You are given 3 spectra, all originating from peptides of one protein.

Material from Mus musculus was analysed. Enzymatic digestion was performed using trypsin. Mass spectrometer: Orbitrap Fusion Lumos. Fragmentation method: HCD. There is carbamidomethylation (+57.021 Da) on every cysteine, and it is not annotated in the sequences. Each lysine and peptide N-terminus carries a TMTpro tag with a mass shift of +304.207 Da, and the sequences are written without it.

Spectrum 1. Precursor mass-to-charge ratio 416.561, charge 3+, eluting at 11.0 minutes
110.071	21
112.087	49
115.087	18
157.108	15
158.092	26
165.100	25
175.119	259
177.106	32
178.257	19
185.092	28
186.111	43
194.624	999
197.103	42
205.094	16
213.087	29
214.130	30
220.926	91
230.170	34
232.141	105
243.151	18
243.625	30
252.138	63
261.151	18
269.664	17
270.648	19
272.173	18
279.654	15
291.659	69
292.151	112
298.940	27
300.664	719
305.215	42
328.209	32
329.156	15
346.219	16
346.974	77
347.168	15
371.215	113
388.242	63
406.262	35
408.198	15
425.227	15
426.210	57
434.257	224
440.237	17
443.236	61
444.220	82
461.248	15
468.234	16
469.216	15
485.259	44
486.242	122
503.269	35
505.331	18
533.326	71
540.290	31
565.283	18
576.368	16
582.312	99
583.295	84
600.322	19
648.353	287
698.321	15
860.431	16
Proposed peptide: EVDPDGRR [very high, 99%]
Ion assignments: R-NH3 immonium at 112.09 | y1-H2O at 157.11 | y1-NH3 at 158.09 | y1 at 175.12 | int. DP-CO at 185.09 | y3-NH3++ at 186.11 | y3++ at 194.62 | int. DP at 213.09 | int. GR at 214.13 | y4-NH3++ at 243.63 | y4++ at 252.14 | y5-H2O++ at 291.66 | y5-NH3++ at 292.15 | y5++ at 300.66 | whole tag at 305.22 | int. DGR at 329.16 | y3-NH3 at 371.22 | y3 at 388.24 | a1 at 406.26 | int. PDGR at 426.21 | b1 at 434.26 | y4-H2O at 485.26 | y4-NH3 at 486.24 | y4 at 503.27 | a2 at 505.33 | b2 at 533.33 | y5-H2O at 582.31 | y5-NH3 at 583.30 | y5 at 600.32 | b3 at 648.35 | y6-NH3 at 698.32 | b5 at 860.43

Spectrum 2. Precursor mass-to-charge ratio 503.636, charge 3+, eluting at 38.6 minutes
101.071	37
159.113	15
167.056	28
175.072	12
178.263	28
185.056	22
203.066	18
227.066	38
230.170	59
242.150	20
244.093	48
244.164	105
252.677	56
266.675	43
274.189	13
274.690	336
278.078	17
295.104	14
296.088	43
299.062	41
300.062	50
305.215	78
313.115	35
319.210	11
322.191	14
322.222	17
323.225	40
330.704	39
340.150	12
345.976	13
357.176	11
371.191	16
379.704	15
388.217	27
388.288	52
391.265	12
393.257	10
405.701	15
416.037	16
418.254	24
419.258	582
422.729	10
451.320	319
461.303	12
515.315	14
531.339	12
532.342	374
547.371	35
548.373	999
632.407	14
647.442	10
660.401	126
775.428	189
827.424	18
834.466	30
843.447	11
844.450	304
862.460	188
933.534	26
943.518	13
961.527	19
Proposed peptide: NIQDSVPK [very high, 99%]
Ion assignments: Q immonium at 101.07 | int. DS-CO at 175.07 | int. DS-H2O at 185.06 | int. DS at 203.07 | int. IQ at 242.15 | int. QD at 244.09 | y2++ at 274.69 | whole tag at 305.22 | int. IQD at 357.18 | a1 at 391.27 | b1 at 419.26 | y1 at 451.32 | b2-NH3 at 515.32 | b2 at 532.34 | y2 at 548.37 | a3 at 632.41 | y3 at 647.44 | b3 at 660.40 | b4 at 775.43 | a5 at 834.47 | b5-H2O at 844.45 | b5 at 862.46 | a6 at 933.53 | b6-H2O at 943.52 | b6 at 961.53

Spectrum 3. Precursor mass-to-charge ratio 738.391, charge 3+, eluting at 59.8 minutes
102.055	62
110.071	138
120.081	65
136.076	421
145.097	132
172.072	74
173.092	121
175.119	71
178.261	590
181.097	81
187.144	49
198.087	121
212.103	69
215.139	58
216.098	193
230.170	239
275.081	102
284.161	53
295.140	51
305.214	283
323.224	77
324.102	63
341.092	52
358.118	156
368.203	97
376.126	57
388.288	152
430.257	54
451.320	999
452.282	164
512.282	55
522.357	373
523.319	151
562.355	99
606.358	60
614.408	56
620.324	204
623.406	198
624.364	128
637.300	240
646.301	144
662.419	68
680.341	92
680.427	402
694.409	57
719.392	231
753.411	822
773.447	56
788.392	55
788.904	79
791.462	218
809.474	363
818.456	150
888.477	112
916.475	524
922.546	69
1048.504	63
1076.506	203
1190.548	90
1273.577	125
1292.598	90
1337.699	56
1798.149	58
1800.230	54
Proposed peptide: FATEYCNTIEGTAK [high, 90%]
Ion assignments: E immonium at 102.06 | F immonium at 120.08 | Y immonium at 136.08 | int. AT-CO at 145.10 | int. AT at 173.09 | int. TI-CO at 187.14 | int. NT-H2O at 198.09 | int. TI at 215.14 | int. NT at 216.10 | int. CN at 275.08 | whole tag at 305.21 | int. YC at 324.10 | int. CNT-H2O at 358.12 | int. CNT at 376.13 | y1 at 451.32 | b1 at 452.28 | y2 at 522.36 | b2 at 523.32 | b3-H2O at 606.36 | y3 at 623.41 | b3 at 624.36 | y4-H2O at 662.42 | y4 at 680.43 | b4 at 753.41 | y5-H2O at 791.46 | y5 at 809.47 | a5 at 888.48 | b5 at 916.48 | y6 at 922.55 | a6 at 1048.50 | b6 at 1076.51 | b7 at 1190.55 | b8-H2O at 1273.58

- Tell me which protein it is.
  Dynamin-1-like protein (Dnm1l, Q8K1M6).

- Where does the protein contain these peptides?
  EVDPDGRR (202-209), FATEYCNTIEGTAK (340-353), NIQDSVPK (661-668).

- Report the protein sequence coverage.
  30 of 736 residues covered (4%).